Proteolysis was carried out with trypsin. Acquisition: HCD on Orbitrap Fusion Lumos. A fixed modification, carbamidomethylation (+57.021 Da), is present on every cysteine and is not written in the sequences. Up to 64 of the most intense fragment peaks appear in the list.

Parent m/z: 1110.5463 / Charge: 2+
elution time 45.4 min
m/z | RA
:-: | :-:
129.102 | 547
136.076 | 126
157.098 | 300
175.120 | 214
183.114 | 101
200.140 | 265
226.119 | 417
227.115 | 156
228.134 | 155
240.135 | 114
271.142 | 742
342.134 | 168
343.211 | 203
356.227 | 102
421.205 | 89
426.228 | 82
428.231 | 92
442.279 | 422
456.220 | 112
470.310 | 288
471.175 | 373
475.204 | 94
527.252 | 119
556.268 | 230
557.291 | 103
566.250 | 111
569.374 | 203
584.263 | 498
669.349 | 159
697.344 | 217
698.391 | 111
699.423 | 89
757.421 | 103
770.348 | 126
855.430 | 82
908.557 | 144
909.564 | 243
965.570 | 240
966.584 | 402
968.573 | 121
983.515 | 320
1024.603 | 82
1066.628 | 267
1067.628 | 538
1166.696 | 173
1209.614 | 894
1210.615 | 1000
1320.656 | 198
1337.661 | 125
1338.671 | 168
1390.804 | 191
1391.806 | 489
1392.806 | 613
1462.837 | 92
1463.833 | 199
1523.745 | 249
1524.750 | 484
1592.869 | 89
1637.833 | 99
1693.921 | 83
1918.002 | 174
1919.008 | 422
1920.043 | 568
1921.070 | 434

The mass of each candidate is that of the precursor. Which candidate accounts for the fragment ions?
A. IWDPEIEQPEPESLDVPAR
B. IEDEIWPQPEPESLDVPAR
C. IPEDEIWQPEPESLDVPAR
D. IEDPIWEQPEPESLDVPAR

It's C: IPEDEIWQPEPESLDVPAR. Matching b and y ions: 8 for A, 8 for B, 11 for C and 8 for D.

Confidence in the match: confident
Peak annotations: {"175.120": "y1", "343.211": "y3", "442.279": "y4", "757.421": "y7", "983.515": "y9", "1209.614": "y11", "1337.661": "y12", "669.349": "y12++", "1523.745": "y13", "584.263": "b5", "697.344": "b6", "1320.656": "y12-NH3", "566.250": "b5-H2O", "342.134": "internal PED", "428.231": "internal IWQ", "471.175": "internal PEDE", "1210.615": "y11 13C", "1338.671": "y12 13C"}